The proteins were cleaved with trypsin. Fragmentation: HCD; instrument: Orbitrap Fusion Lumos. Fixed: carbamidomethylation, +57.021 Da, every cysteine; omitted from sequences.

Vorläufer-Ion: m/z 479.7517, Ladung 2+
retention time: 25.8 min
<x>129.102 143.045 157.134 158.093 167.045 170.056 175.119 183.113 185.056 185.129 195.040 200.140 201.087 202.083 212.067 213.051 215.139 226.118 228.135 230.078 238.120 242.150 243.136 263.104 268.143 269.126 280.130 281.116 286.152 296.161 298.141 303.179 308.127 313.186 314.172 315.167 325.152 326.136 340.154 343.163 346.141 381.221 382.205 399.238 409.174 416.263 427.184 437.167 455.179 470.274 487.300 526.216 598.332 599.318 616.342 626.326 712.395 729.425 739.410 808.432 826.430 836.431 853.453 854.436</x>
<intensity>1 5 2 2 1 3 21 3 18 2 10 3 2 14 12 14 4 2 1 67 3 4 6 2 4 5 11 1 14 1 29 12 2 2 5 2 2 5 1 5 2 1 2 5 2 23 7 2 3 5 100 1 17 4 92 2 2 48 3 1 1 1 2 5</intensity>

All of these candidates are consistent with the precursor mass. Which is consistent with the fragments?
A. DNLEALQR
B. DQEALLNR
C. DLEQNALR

Answer: A
Matched ions (b and y): 8 for A, 1 for B and 1 for C.

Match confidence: 0.99
Explained peaks: y(4) 487.300, y(5) 616.342, b(2) 230.078, y(6) 729.425, y(3) 416.263, y(1) 175.119, y(5)-18 598.332, y(2)-17 286.152, a(2) 202.083, b(2)-17 213.051, y(2) 303.179, b(2)-18 212.067, internal LE 243.136, b(3) 343.163, y(4)-17 470.274, b(3)-17 326.136, y(3)-17 399.238, internal LEA 314.172, internal LE-28 215.139, y(5)-17 599.318, internal LQ 242.150, b(4)-17 455.179, internal NL-28 200.140, a(3) 315.167, y(1)-17 158.093, internal ALQ 313.186, internal AL-28 157.134, internal EA 201.087, b(3)-18 325.152, y(6)-17 712.395, internal AL 185.129, internal LEA-18 296.161, b(5)-17 526.216, internal NL 228.135